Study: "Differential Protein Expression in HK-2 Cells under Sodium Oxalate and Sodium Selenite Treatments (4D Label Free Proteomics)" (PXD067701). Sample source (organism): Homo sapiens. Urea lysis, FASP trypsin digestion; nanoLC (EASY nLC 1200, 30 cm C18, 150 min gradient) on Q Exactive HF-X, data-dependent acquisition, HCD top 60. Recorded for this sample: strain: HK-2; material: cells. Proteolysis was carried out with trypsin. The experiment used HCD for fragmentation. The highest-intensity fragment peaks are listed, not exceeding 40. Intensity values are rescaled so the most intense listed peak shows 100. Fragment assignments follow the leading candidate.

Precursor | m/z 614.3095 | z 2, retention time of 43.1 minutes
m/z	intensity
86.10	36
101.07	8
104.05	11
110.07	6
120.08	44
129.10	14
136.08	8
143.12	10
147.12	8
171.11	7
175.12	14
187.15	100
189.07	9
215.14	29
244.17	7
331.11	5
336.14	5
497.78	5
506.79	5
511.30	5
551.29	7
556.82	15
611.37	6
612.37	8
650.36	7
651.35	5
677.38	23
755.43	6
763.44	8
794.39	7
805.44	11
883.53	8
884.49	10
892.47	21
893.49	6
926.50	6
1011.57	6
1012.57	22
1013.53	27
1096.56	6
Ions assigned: 86.10 -> imm(L/I), 101.07 -> imm(Q), 104.05 -> imm(M), 120.08 -> imm(F), 175.12 -> y1, 189.07 -> b2, 336.14 -> b3, 677.38 -> y6, 805.44 -> y7, 892.47 -> y8
Likeliest peptide: MGFSQGGQFLR (firm, 99%)
Mods: none; Elemental formula: C54H82N16O15S; Error: +14.5 ppm; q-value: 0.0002; Protein match: Palmitoyl-protein thioesterase 1 (PPT1, P50897); Residues: 112-122; Protein's organism: Homo sapiens; Observed mass: 1226.604 Da; Cleavage: one end was not made by the enzyme